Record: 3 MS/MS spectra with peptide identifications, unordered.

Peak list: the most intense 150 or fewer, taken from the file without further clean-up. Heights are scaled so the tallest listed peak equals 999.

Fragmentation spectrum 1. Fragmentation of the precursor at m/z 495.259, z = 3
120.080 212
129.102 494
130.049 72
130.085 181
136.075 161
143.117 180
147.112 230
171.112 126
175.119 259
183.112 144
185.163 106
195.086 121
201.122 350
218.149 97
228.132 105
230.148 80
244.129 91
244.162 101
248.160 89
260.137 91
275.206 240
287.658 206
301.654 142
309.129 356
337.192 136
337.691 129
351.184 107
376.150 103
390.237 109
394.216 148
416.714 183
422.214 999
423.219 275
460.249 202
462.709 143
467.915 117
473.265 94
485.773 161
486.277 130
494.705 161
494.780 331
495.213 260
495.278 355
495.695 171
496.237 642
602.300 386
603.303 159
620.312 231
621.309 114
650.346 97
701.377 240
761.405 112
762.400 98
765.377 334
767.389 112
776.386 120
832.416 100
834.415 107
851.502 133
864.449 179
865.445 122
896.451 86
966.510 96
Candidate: HGNLPTVDIM(+15.99)DKK (99%)
Calculated monoisotopic mass: 1482.7501 Da
Cleavages seen: 10 of 12
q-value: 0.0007
Ion assignments:
  147.112 y1+
  275.206 y2+
  390.237 y3+
  650.346 y5+
  765.377 y6+
  864.449 y7+
  195.086 b2+
  309.129 b3+
  422.214 b4+
  260.137 b5++
  620.312 b6+
  834.415 b8+
  129.102 y1-H2O+
  130.085 y1-NH3+
  602.300 b6-H2O+
  301.654 b6-H2O++
  701.377 b7-H2O+
  351.184 b7-H2O++
  394.216 a4+
  183.112 internal-TV-H2O
  201.122 internal-TV
  228.132 internal-NL
  244.129 internal-DK
  376.150 internal-DIM(+15.99)
  423.219 b4+ iso1
  603.303 b6-H2O+ iso1
  865.445 y7+ iso1

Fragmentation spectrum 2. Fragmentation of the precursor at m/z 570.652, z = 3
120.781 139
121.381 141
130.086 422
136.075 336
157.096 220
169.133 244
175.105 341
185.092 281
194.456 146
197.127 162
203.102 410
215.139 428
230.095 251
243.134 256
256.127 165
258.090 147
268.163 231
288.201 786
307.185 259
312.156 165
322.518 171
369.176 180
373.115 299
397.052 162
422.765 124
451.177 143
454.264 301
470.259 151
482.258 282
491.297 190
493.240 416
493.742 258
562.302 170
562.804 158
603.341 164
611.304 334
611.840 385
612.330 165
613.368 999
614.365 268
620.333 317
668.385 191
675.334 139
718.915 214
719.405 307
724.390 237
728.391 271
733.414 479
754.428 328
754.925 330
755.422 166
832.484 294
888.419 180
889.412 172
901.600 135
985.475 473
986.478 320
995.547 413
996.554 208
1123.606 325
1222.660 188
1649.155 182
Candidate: TTATIVQYVLESTRK (99%)
Calculated monoisotopic mass: 1708.9359 Da
Cleavages seen: 10 of 14
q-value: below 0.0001
Ion assignments:
  491.297 y4+
  620.333 y5+
  733.414 y6+
  832.484 y7+
  995.547 y8+
  1123.606 y9+
  562.302 y9++
  1222.660 y10+
  611.840 y10++
  668.385 y11++
  718.915 y12++
  754.428 y13++
  203.102 b2+
  130.086 y1-NH3+
  603.341 y10-NH3++
  185.092 b2-H2O+
  256.127 b3-H2O+
  470.259 b5-H2O+
  175.105 a2+
  136.075 immonium Y
  562.804 y9++ iso1
  754.925 y13++ iso1
  755.422 y13++ iso2
  996.554 y8+ iso1

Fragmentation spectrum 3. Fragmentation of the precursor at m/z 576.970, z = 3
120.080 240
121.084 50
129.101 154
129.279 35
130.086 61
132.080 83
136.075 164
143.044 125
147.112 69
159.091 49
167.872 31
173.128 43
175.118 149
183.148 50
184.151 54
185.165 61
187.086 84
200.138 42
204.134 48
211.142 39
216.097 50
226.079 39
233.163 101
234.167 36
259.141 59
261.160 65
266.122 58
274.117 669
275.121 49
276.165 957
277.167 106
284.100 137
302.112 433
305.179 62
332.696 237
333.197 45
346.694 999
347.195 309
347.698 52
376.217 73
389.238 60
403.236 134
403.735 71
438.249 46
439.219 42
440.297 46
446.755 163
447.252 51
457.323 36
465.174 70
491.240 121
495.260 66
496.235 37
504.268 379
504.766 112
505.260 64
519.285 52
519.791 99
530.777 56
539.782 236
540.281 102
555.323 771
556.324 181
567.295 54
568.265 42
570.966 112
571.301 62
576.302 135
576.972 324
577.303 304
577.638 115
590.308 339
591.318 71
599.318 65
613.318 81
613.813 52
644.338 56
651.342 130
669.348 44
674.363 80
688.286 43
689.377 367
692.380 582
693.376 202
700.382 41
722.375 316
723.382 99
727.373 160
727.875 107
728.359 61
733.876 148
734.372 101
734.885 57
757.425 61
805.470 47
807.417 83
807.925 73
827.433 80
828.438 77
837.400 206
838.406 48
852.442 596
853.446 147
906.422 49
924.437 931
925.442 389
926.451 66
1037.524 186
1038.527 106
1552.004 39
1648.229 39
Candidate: RAIVDHISDAFLDTR (99%)
Calculated monoisotopic mass: 1727.8955 Da
Cleavages seen: 10 of 14
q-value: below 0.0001
Ion assignments:
  175.118 y1+
  276.165 y2+
  504.268 y4+
  651.342 y5+
  722.375 y6+
  837.400 y7+
  924.437 y8+
  1037.524 y9+
  440.297 b4+
  555.323 b5+
  692.380 b6+
  346.694 b6++
  805.470 b7+
  403.236 b7++
  446.755 b8++
  539.782 b10++
  613.318 b11++
  727.373 b13++
  259.141 y2-NH3+
  906.422 y8-H2O+
  674.363 b6-H2O+
  495.260 b9-H2O++
  530.777 b10-H2O++
  570.966 p-H2O+++
  576.972 p+++
  233.163 internal-FL-CO
  261.160 internal-FL
  120.080 immonium F
  121.084 immonium F iso1
  234.167 internal-FL-CO iso1
  277.167 y2+ iso1
  347.195 b6++ iso1
  347.698 b6++ iso2
  403.735 b7++ iso1
  540.281 b10++ iso1
  556.324 b5+ iso1
  571.301 p-H2O+++ iso1
  577.303 p+++ iso1
  577.638 p+++ iso2
  723.382 y6+ iso1
  727.875 b13++ iso1
  838.406 y7+ iso1
  925.442 y8+ iso1
  926.451 y8+ iso2
  1038.527 y9+ iso1

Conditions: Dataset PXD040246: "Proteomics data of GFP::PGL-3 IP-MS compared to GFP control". Taxonomy: Caenorhabditis elegans. Conditions of this sample: material: embryos; treatment: heat stress (26 °C); extract: GFP-Trap immunoprecipitation. Digestion enzyme: trypsin. MS instrument: Orbitrap Exploris 480 | fragmentation: HCD.